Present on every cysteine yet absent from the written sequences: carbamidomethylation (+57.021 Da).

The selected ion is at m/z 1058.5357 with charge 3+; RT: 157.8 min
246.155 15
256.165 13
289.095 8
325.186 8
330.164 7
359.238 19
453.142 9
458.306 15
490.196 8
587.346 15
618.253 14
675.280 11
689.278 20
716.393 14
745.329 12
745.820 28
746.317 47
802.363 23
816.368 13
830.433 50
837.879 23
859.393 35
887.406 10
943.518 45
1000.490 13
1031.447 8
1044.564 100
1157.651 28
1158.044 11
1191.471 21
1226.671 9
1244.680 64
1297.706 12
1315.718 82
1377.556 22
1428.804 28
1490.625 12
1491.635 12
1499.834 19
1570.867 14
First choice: TDICQGALGDCWLLAAIASLTLNEEVLAR
Est. probability: 99%
PTMs: only the fixed ones | Molecular formula: C137H225N37O45S2 | Share of listed intensity explained: 82% | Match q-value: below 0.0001 | Measured neutral mass: 3172.585 Da | Residues whose order the peaks leave open: T1-I3, G9-D10, A28-R29
Assignments: 246.155 = y2, 359.238 = y3, 458.306 = y4, 587.346 = y5, 716.393 = y6, 830.433 = y7, 943.518 = y8, 1044.564 = y9, 1157.651 = y10, 1244.680 = y11, 1315.718 = y12, 1428.804 = y13, 1499.834 = y14, 1570.867 = y15, 330.164 = b3, 490.196 = b4, 618.253 = b5, 675.280 = b6, 746.317 = b7, 859.393 = b8, 1031.447 = b10, 1191.471 = b11, 1377.556 = b12, 1490.625 = b13, 1226.671 = y11-H2O, 1297.706 = y12-H2O, 256.165 = int. LAA, 289.095 = int. CQ, 1491.635 = b13 isotope

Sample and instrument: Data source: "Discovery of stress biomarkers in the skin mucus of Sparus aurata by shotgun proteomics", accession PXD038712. The sample comes from Sparus aurata. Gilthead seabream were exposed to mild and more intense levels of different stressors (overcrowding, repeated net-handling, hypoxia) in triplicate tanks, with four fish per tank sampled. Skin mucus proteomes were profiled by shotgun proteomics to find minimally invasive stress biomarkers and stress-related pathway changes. Skin mucus diluted, solubilised with DTT/EDTA buffer, cleaned up with a 2D clean-up kit, SP3 preparation, trypsin/LysC digestion; nanoLC C18 (50 cm) on Q Exactive, positive DDA top-10 HCD. Experimental condition: material: skin mucus; treatment: hypoxia. Digestion protease: trypsin. Instrument used: Q Exactive.